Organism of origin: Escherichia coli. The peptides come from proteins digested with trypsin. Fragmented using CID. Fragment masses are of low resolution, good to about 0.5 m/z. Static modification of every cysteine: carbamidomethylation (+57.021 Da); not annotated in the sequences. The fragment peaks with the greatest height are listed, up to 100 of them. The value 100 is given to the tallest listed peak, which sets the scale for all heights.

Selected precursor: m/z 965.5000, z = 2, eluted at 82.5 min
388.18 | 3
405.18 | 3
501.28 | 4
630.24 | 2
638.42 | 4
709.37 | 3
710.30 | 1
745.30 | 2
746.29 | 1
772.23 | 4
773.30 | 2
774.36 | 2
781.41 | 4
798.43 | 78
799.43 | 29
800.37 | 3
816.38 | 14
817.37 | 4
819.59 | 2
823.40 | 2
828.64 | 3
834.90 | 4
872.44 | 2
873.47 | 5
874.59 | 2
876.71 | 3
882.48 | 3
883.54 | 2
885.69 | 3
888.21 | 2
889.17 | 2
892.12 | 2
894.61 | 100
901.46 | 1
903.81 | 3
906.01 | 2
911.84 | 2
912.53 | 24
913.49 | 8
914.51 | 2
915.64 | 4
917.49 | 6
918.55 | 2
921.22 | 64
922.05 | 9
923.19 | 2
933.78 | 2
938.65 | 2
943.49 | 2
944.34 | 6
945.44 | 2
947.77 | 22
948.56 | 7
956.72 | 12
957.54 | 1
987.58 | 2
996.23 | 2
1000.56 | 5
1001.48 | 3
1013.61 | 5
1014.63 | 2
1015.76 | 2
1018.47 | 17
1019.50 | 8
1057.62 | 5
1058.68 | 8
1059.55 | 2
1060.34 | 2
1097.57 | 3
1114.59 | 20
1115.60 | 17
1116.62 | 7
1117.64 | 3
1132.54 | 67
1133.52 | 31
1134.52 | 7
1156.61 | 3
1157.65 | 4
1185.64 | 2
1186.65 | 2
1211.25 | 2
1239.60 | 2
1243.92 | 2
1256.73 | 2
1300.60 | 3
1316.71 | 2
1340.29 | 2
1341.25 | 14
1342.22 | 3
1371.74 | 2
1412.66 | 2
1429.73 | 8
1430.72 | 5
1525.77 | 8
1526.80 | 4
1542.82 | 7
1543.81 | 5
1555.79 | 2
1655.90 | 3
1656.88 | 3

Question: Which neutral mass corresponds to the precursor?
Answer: 1928.985 Da, found by subtracting 1.00728 from the m/z and multiplying the difference by 2.

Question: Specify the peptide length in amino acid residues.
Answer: 18 residues in total.

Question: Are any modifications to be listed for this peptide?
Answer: No reportable modification.

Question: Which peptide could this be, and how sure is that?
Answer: LYQPQDATTNPSLILNAA
Chance of being right: 99%
Not ruled out: none close

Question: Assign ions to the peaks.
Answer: 798.43: y8, 1132.54: b10, 1133.52: b10 isotope, 912.53: y9, 1114.59: y11, 1115.60: y11 isotope, 1018.47: b9, 816.38: b7, 956.72: precursor-H2O²⁺, 1525.77: y15, 1019.50: b9 isotope, 913.49: y9 isotope, 1429.73: b13, 1542.82: b14, 917.49: b8, 1013.61: y10, 1000.56: b9-H2O, 1430.72: b13 isotope, 1543.81: b14 isotope, 817.37: b7 isotope, 1526.80: y15 isotope, 501.28: y5, 781.41: y8-NH3, 405.18: b3, 1097.57: y11-NH3, 1656.88: b15 isotope, 1655.90: b15, 1300.60: y13, 1185.64: y12, 918.55: b8 isotope, 1014.63: y10 isotope, 1186.65: y12 isotope

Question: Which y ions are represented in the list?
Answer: y5, y8, y9, y10, y11, y12, y13 and y15.

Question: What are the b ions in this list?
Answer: b3, b7, b8, b9, b10, b13, b14 and b15.